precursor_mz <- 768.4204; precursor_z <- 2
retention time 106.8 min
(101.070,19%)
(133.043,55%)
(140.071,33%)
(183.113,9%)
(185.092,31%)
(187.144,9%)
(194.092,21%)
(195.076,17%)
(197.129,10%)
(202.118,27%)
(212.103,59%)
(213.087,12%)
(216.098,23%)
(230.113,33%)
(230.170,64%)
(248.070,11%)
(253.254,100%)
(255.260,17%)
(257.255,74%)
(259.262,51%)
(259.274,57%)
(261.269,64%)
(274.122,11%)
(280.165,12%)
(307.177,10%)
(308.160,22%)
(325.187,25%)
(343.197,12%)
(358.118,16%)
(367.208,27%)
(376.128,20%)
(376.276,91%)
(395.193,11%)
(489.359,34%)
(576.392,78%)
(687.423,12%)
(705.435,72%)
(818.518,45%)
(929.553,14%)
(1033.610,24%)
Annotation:
m/z 376.276: y1 +K(tmt)
m/z 489.359: y2 +I
m/z 576.392: y3 +S
m/z 705.435: y4 +E
m/z 818.518: y5 +L
m/z 1033.610: y7 +SQ
m/z 230.113: b2 +QT
m/z 343.197: b3 +L
m/z 687.423: y4-H2O
m/z 929.553: y6-NH3
m/z 212.103: b2-H2O
m/z 213.087: b2-NH3
m/z 325.187: b3-H2O
m/z 101.070: a1
m/z 202.118: a2
m/z 216.098: SQ internal
m/z 248.070: C(cam)S internal
m/z 274.122: LC(cam) internal
m/z 358.118: C(cam)SQ-H2O internal
m/z 376.128: C(cam)SQ internal
m/z 133.043: immonium C(cam)
m/z 230.170: tag ion
Best candidate: QTLC(cam)SQLESIK(tmt), high
Elemental formula: C62[13C]4H115N16[15N]O22S | Mass error: +2.3 ppm | Matched intensity: 57% | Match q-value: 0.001 | Source protein: Saposin (MGAL_10B011361, A0A8B6D0W8) | Protein's organism: Mytilus galloprovincialis | Stretches of unproven order: Q1-T2, S5-Q6

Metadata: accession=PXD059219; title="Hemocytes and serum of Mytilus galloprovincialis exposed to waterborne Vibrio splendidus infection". organism=Mytilus galloprovincialis. Mediterranean mussels were challenged with waterborne Vibrio splendidus for 24 hours and hemolymph proteomes were compared with unchallenged controls. Hemocytes and serum were analysed separately, each as a TMT 10-plex of 5 control and 5 infected pools, fractionated into 8 high-pH fractions. Conditions of this sample: run type: fraction series; material: hemocytes; tmt mix: 5 control and 5 Vibrio splendidus infected pools; fraction: high pH fraction 3. Digestion was done with trypsin. The measurements were made on LTQ Orbitrap Elite.